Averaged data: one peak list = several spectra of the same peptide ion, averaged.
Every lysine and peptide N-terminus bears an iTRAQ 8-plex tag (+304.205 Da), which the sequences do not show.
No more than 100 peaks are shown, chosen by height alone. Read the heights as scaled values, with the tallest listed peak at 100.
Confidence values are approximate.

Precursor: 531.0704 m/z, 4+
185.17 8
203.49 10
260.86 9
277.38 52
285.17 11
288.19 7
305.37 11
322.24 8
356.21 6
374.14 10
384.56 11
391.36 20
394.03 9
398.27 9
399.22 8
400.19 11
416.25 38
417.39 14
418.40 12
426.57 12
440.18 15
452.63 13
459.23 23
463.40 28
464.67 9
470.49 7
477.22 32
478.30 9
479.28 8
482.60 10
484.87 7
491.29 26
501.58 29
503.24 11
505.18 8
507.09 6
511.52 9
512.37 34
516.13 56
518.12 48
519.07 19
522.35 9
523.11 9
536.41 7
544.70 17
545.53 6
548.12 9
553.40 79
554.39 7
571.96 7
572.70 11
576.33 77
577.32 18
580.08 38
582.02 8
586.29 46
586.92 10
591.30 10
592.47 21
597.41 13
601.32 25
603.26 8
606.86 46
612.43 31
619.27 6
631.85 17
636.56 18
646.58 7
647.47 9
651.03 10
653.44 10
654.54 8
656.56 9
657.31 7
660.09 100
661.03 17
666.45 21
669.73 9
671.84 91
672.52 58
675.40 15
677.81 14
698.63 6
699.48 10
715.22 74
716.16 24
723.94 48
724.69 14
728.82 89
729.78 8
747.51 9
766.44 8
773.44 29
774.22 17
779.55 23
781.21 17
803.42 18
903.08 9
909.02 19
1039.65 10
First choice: SALVQFHALALLHQIR (confident)
Modified residues: only the fixed ones
Elemental formula: C91[13C]7H161N28[15N]O23
Calculated mass: 2120.2525 Da
Intensity explained: 50%
Bond coverage: 13 of 15
Fragment annotation: 288.19 y2 +IR, 416.25 y3 +Q, 553.40 y4 +H, 277.38 y4(2+), 666.45 y5 +L, 779.55 y6 +L, 482.60 y8(2+) +LA, 518.12 y9(2+) +A, 586.29 y10(2+) +H, 660.09 y11(2+) +F, 723.94 y12(2+) +Q, 773.44 y13(2+) +V, 516.13 y13(3+), 463.40 b2 +SA, 576.33 b3 +L, 675.40 b4 +V, 803.42 b5 +Q, 580.08 b8(2+) +FHA, 636.56 b9(2+) +L, 671.84 b10(2+) +A, 728.82 b11(2+) +L, 612.43 b14(3+) +LHQ, 398.27 y3-H2O, 536.41 y4-NH3, 417.39 y3 isotope, 554.39 y4 isotope, 577.32 b3 isotope

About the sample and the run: The specimen is from Arabidopsis thaliana. The method of fragmentation was CID. Fragment tolerance: 0.5 m/z.